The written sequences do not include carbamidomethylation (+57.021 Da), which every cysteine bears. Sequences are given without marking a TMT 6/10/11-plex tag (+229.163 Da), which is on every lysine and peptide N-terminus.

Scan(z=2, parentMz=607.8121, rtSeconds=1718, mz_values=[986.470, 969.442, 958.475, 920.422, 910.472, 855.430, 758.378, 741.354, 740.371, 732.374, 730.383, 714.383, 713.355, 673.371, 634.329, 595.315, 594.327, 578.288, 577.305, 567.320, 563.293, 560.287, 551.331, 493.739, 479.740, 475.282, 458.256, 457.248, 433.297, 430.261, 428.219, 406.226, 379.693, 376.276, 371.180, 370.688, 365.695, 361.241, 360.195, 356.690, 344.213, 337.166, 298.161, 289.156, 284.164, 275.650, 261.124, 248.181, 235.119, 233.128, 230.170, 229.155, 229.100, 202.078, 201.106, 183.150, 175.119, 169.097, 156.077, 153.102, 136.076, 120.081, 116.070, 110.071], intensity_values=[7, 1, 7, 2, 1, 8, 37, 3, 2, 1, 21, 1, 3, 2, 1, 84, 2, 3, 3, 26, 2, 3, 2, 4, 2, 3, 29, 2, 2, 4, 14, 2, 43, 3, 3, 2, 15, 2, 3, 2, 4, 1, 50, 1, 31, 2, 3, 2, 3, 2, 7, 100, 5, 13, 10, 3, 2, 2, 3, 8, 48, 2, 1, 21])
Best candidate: NNHYPMPL (almost certain, 99%)
Mods: only the fixed ones
Formula: C52[13C]4H84N13[15N]O14S
Calculated monoisotopic mass: 1213.6117 Da
Matched intensity: 74%
Backbone bonds with an ion: 6 of 7
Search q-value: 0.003
Specificity: one end was not made by the enzyme
Order not shown by the fragments: P7-L8
What each peak is: 110.071 -> Imm-H | 136.076 -> Imm-Y | 201.106 -> PM-CO internal | 229.100 -> PM internal | 229.155 -> y(2) | 230.170 -> whole tag | 233.128 -> YP-CO internal | 261.124 -> YP internal | 344.213 -> b(1) | 360.195 -> y(3) | 370.688 -> b(4)-H2O^2 | 371.180 -> b(4)-NH3^2 | 379.693 -> b(4)^2 | 428.219 -> b(5)^2 | 430.261 -> a(2) | 457.248 -> y(4) | 458.256 -> b(2) | 493.739 -> b(6)^2 | 567.320 -> a(3) | 577.305 -> b(3)-H2O | 578.288 -> b(3)-NH3 | 595.315 -> b(3) | 730.383 -> a(4) | 740.371 -> b(4)-H2O | 741.354 -> b(4)-NH3 | 758.378 -> b(4) | 855.430 -> b(5) | 958.475 -> a(6) | 969.442 -> b(6)-NH3 | 986.470 -> b(6)

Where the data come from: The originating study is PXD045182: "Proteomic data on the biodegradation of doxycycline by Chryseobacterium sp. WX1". Source species: Chryseobacterium sp. P567. Sample conditions: strain: WX1; material: cells; time: 24 h; medium: doxycycline degradation medium. Proteins were cut into peptides with trypsin. Setup: Orbitrap Exploris 480, HCD.